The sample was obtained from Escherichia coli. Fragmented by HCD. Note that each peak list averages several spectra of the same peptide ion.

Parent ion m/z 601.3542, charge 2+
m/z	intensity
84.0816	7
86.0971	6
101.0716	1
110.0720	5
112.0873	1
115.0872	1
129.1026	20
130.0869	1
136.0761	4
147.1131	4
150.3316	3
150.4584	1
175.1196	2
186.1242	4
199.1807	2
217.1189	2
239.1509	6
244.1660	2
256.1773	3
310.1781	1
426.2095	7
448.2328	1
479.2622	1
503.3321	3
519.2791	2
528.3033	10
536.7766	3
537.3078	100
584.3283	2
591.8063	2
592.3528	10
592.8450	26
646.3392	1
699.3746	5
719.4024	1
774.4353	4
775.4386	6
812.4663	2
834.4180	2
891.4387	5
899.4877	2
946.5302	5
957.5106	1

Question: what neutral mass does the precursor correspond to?
Taking the proton mass 1.00728 off the m/z and then multiplying by 2 gives 1200.694 Da.

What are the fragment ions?
84.0816 is K-NH3 immonium, 86.0971 is L/I immonium, 112.0873 is R-NH3 immonium, 129.1026 is y1-H2O, 130.0869 is y1-NH3, 147.1131 is y1, 239.1509 is b2-NH3, 256.1773 is b2, 503.3321 is y4, 528.3033 is b9++, 592.3528 is precursor-H2O++, 592.8450 is precursor-NH3++, 699.3746 is b6, 719.4024 is y6, 812.4663 is b7, 899.4877 is b8, 946.5302 is y8

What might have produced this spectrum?
* VRLNSEISRK 99%